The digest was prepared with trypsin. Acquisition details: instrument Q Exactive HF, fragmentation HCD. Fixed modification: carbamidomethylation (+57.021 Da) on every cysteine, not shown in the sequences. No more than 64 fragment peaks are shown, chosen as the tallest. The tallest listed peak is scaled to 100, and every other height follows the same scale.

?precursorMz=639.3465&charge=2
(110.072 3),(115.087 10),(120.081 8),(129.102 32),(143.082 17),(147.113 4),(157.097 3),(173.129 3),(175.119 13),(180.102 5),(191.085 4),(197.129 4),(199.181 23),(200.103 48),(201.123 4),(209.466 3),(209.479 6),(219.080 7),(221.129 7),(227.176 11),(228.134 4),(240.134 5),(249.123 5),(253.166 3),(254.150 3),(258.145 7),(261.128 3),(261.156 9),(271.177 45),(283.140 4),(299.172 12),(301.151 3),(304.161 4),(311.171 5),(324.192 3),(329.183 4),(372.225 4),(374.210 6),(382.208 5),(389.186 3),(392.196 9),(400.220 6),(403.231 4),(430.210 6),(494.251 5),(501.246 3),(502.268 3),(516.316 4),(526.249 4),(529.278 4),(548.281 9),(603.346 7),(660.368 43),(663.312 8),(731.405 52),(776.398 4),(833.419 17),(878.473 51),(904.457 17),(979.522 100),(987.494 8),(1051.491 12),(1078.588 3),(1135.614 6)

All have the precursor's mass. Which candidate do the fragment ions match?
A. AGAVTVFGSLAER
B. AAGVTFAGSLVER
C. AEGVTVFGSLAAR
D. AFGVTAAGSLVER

B
Ion types: b and y; matched: 8 for A, 15 for B, 1 for C and 7 for D.

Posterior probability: 99%
Fragment ions: 175.119 (y1), 304.161 (y2), 403.231 (y3), 516.316 (y4), 603.346 (y5), 660.368 (y6), 731.405 (y7), 878.473 (y8), 979.522 (y9), 1078.588 (y10), 1135.614 (y11), 143.082 (b2), 200.103 (b3), 299.172 (b4), 400.220 (b5), 382.208 (b5-H2O), 529.278 (b6-H2O), 115.087 (a2), 271.177 (a4), 372.225 (a5), 129.102 (GV-CO internal), 157.097 (GV internal), 173.129 (VT-CO internal), 201.123 (VT internal), 221.129 (TF-CO internal), 228.134 (AGV internal), 240.134 (GVT-H2O internal), 249.123 (TF internal), 258.145 (GVT internal), 329.183 (AGVT internal), 120.081 (immonium F)